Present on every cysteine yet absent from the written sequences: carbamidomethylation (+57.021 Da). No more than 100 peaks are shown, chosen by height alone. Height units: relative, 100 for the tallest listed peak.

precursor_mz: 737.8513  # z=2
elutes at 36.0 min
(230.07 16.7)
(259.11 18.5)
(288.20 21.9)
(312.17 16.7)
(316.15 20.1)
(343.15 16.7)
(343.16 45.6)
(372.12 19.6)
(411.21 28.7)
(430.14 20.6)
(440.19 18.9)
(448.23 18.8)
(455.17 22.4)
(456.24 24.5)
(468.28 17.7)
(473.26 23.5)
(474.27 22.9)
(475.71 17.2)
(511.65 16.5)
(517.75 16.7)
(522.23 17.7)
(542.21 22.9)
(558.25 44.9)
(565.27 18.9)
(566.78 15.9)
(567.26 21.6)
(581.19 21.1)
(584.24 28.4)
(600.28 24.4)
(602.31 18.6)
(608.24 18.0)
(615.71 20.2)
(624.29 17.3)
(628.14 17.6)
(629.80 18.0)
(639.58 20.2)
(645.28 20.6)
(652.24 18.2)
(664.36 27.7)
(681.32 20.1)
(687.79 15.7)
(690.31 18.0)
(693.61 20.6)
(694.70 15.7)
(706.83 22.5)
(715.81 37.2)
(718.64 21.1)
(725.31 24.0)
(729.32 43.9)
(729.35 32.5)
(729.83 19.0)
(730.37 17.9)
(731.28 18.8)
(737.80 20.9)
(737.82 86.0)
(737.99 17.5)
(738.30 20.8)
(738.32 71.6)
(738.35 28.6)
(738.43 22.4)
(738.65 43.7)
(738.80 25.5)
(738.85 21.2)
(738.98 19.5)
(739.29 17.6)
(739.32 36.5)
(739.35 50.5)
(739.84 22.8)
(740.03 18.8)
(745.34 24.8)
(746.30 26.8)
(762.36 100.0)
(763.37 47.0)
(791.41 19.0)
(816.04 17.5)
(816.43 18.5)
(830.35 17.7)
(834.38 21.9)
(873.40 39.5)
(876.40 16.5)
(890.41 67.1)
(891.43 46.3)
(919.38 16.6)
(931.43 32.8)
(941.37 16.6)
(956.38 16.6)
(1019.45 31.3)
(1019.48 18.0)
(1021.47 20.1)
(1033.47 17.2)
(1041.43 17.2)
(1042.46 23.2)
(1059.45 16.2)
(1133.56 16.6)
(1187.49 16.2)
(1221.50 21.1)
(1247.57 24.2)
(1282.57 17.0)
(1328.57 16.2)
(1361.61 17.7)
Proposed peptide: INDLEQCQWIR [confident, 99%]
PTMs: only the fixed ones
Elemental formula: C63H99N19O20S
Calculated mass: 1473.7034 Da
Mass error: -10.4 ppm
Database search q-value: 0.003
Peptide ends: one end was not made by the enzyme
Identified fragments: 288.20 y2+, 343.16 b3+, 456.24 b4+, 566.78 y8++, 567.26 b5-H2O+, 624.29 y9++, 681.32 y10++, 729.35 parent-NH3++, 745.34 y5-NH3+, 762.36 y5+, 763.37 y5+ 13C, 873.40 y6-NH3+, 890.41 y6+, 1019.48 y7+, 1187.49 b9+, 1247.57 y9+, 1282.57 b10-H2O+, 1361.61 y10+

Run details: Sample details: organism: Macaca fascicularis; material: sperm. Protease for the digest: trypsin. MS used: timsTOF Pro.